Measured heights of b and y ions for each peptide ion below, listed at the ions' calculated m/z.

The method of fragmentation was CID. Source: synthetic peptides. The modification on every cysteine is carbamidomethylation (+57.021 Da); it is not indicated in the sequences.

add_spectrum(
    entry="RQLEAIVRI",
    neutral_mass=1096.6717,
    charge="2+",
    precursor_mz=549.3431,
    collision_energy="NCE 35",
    data={483.796: (100, "b8++"), 527.294: (29, "b4"), 571.393: (24, "y5"), 598.331: (6, "b5"), 711.415: (29, "b6"), 810.483: (24, "b7"), 813.519: (6, "y7"), 941.578: (18, "y8")}
)

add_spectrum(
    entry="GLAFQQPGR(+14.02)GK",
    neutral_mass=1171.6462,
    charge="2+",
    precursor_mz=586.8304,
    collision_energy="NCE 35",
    data={171.113: (2, "b2"), 204.134: (2, "y2"), 242.150: (14, "b3"), 374.251: (3, "y3"), 389.218: (7, "b4"), 392.725: (3, "y7++"), 431.272: (5, "y4"), 466.259: (32, "y8++"), 485.267: (2, "b9++"), 501.778: (48, "y9++"), 513.778: (3, "b10++"), 517.277: (9, "b5"), 528.325: (100, "y5"), 558.320: (9, "y10++"), 645.336: (11, "b6"), 656.384: (46, "y6"), 742.388: (2, "b7"), 784.442: (30, "y7"), 799.410: (1, "b8"), 931.511: (13, "y8"), 969.526: (5, "b9"), 1002.548: (5, "y9"), 1026.548: (2, "b10")}
)

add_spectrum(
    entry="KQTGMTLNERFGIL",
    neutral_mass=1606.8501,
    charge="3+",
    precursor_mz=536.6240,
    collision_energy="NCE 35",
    data={245.186: (3, "y2"), 302.207: (1, "y3"), 358.208: (2, "b3"), 367.713: (1, "y6++"), 380.705: (5, "b7++"), 415.230: (1, "b4"), 424.735: (11, "y7++"), 437.726: (3, "b8++"), 449.276: (9, "y4"), 481.277: (4, "y8++"), 502.247: (6, "b9++"), 546.270: (2, "b5"), 580.298: (16, "b10++"), 605.377: (5, "y5"), 647.318: (5, "b6"), 653.832: (5, "b11++"), 676.356: (2, "y12++"), 682.343: (34, "b12++"), 734.420: (5, "y6"), 738.885: (100, "b13++"), 760.402: (6, "b7"), 848.462: (14, "y7")}
)